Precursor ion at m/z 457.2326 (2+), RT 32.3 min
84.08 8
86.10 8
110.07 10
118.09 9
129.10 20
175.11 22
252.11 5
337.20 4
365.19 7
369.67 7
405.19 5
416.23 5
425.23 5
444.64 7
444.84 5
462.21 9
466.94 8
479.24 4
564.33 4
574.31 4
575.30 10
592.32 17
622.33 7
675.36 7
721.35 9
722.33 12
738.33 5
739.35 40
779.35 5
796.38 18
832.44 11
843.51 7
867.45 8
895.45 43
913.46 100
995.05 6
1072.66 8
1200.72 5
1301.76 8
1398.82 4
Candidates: {"QVHGGLM[Oxidation]GV": 0.99}
PTMs: oxidation on M7; Formula: C38H64N12O12S; Calculated mass: 912.4487 Da; Matched intensity: 66%; Backbone bonds with an ion: 5 of 8; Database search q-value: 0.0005; Protein: Glycerol-3-phosphate acyltransferase 4 (GPAT4, Q86UL3); Taxon: Homo sapiens; Precursor neutral mass: 912.451 Da
Fragment assignments: 118.09 [y1], 175.11 [y2], 365.19 [b3], 479.24 [b5], 592.32 [b6], 739.35 [b7], 796.38 [b8], 622.33 [y7-CH4SO], 405.19 [b4-NH3], 462.21 [b5-NH3], 574.31 [b6-H2O], 575.30 [b6-NH3], 675.36 [b7-CH4SO], 721.35 [b7-H2O], 722.33 [b7-NH3], 779.35 [b8-NH3], 337.20 [a3], 564.33 [a6], 425.23 [precursor-CH4SO^2], 913.46 [precursor], 252.11 [internal HGG], 86.10 [imm. L/I], 110.07 [imm. H]

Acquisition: The biological source of the sample is Homo sapiens. Sample conditions: run type: fraction series; strain: SK-N-MC expressing HLA-A*02:01; material: cells; health: Ewing sarcoma; treatment: untreated; extract: HLA class I peptides (bb7.2 immunoprecipitation); fraction: 8. The peptides were analyzed without enzymatic digestion. Run on Orbitrap Fusion.